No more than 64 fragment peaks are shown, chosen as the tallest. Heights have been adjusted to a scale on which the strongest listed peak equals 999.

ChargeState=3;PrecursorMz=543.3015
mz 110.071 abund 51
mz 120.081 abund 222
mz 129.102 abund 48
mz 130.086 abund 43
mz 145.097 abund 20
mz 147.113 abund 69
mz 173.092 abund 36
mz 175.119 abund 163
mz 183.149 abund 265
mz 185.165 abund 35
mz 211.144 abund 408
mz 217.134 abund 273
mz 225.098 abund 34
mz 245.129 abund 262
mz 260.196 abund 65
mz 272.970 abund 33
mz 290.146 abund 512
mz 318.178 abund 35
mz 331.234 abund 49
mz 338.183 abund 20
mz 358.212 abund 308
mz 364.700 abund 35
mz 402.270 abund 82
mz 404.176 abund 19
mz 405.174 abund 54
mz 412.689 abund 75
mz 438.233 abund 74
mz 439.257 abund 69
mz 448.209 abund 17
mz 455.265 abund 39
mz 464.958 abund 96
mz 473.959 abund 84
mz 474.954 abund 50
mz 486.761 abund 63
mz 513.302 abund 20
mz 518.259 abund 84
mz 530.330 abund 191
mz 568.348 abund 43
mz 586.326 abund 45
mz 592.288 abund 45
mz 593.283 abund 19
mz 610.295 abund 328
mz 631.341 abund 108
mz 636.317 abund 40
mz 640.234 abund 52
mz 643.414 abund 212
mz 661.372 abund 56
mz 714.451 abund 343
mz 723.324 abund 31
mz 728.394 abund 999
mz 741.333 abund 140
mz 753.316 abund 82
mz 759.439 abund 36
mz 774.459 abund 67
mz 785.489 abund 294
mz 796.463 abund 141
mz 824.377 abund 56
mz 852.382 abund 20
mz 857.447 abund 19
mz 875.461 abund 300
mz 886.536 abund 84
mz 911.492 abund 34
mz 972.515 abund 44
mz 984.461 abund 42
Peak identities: 129.102 [y1-H2O+], 130.086 [y1-NH3+], 147.113 [y1+], 260.196 [y2+], 331.234 [y3+], 402.270 [y4+], 513.302 [y5-NH3+], 530.330 [y5+], 643.414 [y6+], 714.451 [y7+], 728.394 [y14-NH3++], 785.489 [y8+], 886.536 [y9+]
Putative peptide: [Acetyl]-LRQGNMTAALQAALK
Chance of being right: 0.99
Elemental formula: C69H122N22O21S | Calculated monoisotopic mass: 1626.8876 Da | Precursor mass error: -3.0 ppm | Source protein: Actin-related protein 2/3 complex subunit 5 (ARPC5, O15511) | Protein's organism: Homo sapiens | Residues the ladder does not order: L1-M6

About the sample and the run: Taxon: Homo sapiens. The experiment used HCD for fragmentation.